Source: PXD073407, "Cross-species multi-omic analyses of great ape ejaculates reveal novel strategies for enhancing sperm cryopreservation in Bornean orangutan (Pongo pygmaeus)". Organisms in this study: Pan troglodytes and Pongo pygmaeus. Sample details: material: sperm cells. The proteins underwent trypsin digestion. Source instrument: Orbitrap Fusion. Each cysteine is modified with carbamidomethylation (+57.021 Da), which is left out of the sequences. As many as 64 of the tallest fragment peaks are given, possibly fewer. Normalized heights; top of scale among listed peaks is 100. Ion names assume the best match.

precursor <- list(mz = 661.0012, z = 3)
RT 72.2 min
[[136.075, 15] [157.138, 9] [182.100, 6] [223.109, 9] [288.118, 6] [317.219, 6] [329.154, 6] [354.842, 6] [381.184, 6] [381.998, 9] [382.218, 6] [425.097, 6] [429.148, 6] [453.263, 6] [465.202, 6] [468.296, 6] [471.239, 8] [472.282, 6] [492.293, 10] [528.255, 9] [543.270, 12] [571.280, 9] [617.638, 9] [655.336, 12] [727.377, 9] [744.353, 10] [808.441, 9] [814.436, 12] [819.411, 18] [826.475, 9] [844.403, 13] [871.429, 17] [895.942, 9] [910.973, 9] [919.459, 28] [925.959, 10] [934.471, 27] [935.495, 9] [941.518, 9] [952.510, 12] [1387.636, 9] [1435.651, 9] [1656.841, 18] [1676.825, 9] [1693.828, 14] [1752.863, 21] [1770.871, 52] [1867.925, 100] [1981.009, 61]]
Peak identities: no ion series assigned
Top hit: none found
Neutral mass: 1979.982 Da